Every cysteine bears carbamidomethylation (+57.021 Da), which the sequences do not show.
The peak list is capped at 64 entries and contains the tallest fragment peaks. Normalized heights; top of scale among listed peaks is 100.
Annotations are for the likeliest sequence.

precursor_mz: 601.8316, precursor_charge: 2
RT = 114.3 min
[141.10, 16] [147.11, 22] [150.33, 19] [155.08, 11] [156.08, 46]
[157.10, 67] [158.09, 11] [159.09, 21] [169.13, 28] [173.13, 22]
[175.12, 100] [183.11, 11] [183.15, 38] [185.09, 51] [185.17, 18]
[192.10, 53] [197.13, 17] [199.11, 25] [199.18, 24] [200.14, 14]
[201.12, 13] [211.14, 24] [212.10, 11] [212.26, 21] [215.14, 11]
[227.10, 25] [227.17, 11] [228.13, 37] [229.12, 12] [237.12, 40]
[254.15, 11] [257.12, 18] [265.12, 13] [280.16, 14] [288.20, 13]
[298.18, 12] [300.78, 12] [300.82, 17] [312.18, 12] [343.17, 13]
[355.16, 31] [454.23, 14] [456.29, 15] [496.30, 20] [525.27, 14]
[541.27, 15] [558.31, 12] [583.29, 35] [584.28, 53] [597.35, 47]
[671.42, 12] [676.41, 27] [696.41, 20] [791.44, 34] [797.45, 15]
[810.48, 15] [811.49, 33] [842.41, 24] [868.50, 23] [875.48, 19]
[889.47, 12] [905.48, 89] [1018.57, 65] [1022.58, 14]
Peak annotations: y1 (175.12) | y7 (905.48) | a2 (157.10) | y8 (1018.57) | b2 (185.09) | y6 (791.44) | y5 (676.41) | b3-H2O (280.16) | y2 (288.20) | b3 (298.18) | y9²⁺ (558.31) | y1-NH3 (158.09)
Rank 1: SPLNDFQLLR, probability 99%
Mods: none; Calculated monoisotopic mass: 1201.6455 Da; Error: +2.6 ppm; Backbone bonds with an ion: 7 of 9; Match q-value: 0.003; From protein: Hepatocyte growth factor-like protein (Mst1, F7FMS0); Protein positions: 21-30; Organism: Rattus norvegicus; Observed mass: 1201.649 Da
Apparently also in the isolation window: YTPEQVAM(ox)ATVTALHR [z=3] - b2 (265.12) | y2 (312.18) | y4 (496.30) | y5 (597.35) | y6 (696.41) | y8 (868.50)

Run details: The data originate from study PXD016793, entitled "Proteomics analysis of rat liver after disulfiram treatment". The sample originates from Rattus norvegicus. Sample details: strain: Sprague-Dawley; material: liver; treatment: none (standard diet alone); dose: 0 mg/kg body weight; medium: standard diet; time: 12 weeks. The sample was digested using trypsin. Acquired on Q Exactive with HCD.